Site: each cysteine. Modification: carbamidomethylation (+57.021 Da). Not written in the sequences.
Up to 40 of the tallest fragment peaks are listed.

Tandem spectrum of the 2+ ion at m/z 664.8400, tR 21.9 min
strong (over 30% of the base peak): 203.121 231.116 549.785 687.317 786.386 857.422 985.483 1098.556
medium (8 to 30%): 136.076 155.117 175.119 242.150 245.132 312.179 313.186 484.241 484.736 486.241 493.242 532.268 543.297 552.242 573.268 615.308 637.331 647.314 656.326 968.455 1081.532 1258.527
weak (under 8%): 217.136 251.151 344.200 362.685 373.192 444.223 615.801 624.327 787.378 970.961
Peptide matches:
#1 VMLQAVNSSSHR [0.99]
Modifications: none
Chemical formula: C54H93N19O18S
Calculated mass: 1327.6667 Da
Matched intensity: 84%
Measured neutral mass: 1327.665 Da
Stretches of unproven order: none
Fragment matches:
175.119  y1 +R
312.179  y2 +H
486.241  y4 +SS
573.268  y5 +S
687.317  y6 +N
786.386  y7 +V
857.422  y8 +A
985.483  y9 +Q
493.242  y9²⁺
1098.556  y10 +L
549.785  y10²⁺
615.308  y11²⁺ +M
231.116  b2 +VM
344.200  b3 +L
543.297  b5 +QA
968.455  y9-NH3
484.241  y9-H2O²⁺
484.736  y9-NH3²⁺
1081.532  y10-NH3
203.121  a2
656.326  precursor-NH3²⁺
217.136  int(ML-CO)
242.150  int(LQ)
245.132  int(ML)
313.186  int(LQA)
373.192  int(MLQ)

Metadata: Recorded for this sample: run type: standard. Which fragmentation method? HCD. The peptides are synthetic standards.